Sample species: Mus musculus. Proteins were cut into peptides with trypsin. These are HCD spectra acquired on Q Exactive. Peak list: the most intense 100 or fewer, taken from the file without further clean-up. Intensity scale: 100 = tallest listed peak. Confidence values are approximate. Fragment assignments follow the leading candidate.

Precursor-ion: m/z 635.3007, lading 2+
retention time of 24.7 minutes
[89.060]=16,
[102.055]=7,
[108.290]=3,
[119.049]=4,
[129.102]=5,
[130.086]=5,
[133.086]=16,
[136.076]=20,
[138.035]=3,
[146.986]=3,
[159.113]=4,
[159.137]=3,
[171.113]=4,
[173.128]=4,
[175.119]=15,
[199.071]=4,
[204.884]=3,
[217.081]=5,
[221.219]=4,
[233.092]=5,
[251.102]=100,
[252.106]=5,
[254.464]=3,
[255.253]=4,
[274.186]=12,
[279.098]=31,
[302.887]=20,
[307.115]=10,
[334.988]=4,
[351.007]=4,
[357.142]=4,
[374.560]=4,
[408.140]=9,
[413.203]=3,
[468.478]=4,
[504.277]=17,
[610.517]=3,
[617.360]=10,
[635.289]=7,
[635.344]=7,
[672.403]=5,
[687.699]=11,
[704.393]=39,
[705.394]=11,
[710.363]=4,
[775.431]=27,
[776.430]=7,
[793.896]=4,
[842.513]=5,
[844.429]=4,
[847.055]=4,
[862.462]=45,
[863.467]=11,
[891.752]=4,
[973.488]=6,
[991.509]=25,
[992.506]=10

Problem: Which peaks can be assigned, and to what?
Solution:
175.12	y1 +R
274.19	y2 +V
504.28	y4 +TE
617.36	y5 +L
704.39	y6 +S
775.43	y7 +A
862.46	y8 +S
991.51	y9 +E
279.10	b2 +DY
408.14	b3 +E
973.49	y9-H2O
251.10	a2
199.07	int ES-H2O
217.08	int ES
102.06	immonium E
136.08	immonium Y
252.11	a2 13C
705.39	y6 13C
776.43	y7 13C
863.47	y8 13C
992.51	y9 13C

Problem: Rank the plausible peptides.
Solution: DYESASLTEVR, 0.99

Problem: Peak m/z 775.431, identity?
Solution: m/z 775.431 is due to y7, that is, the last 7 residues (ASLTEVR), charge 1+.

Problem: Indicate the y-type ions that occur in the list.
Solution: y1, y2, y4, y5, y6, y7, y8 and y9.

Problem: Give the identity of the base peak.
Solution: The identity of the m/z 251.102 peak is a2: the first 2 residues (DY), charge 1+, minus CO.

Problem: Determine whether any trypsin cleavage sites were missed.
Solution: None.